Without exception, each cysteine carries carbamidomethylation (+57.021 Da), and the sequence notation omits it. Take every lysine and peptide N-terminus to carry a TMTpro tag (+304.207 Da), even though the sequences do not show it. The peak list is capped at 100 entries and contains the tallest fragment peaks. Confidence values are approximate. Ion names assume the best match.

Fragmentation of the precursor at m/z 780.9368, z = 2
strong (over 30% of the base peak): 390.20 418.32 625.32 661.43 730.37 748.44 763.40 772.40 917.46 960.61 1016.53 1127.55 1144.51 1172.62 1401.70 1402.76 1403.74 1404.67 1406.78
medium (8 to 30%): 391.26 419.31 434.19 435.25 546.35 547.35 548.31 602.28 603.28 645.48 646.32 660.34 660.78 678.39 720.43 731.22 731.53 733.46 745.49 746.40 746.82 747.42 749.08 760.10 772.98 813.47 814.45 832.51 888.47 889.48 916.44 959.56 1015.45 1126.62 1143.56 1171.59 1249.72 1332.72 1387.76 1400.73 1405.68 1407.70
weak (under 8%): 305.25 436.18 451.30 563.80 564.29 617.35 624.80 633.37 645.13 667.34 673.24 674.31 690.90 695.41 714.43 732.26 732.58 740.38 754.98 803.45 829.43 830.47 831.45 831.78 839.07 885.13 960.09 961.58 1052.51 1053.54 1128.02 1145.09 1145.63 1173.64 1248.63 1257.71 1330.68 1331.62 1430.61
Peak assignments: 390.20 [y4]; 418.32 [b1]; 419.31 [b1 iso1]; 546.35 [b2]; 602.28 [y6]; 603.28 [y6 iso1]; 617.35 [a3]; 645.48 [b3]; 673.24 [y7]; 714.43 [b4-18]; 730.37 [y8]; 772.40 [precursor-18^2]; 803.45 [a5]; 813.47 [b5-18]; 829.43 [y9]; 831.45 [b5]; 888.47 [b6]; 916.44 [y10]; 959.56 [b7]; 1015.45 [y11]; 1126.62 [y12-17]; 1143.56 [y12]; 1171.59 [b9]
Best candidate: LQVSVGAPDASGR
How sure: almost certain, 99%
Other candidates: n/a
Mods: only the fixed ones
Chemical formula: C60[13C]7H114N18[15N]2O22
Precursor error: -0.1 ppm
Explained intensity: 23%
From protein: Malonyl CoA-acyl carrier protein transacylase (KY5_7338, A0A291QLG2)
Position in protein: 1023-1035
Species: Streptomyces formicae
Neutral mass: 1559.859 Da

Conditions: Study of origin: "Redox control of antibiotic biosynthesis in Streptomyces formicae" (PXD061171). The material is from Streptomyces formicae. The proteins were cleaved with trypsin. Tandem mass spectra were obtained on Orbitrap Eclipse by means of CID fragmentation. MS2 resolution: low (0.5 m/z tolerance).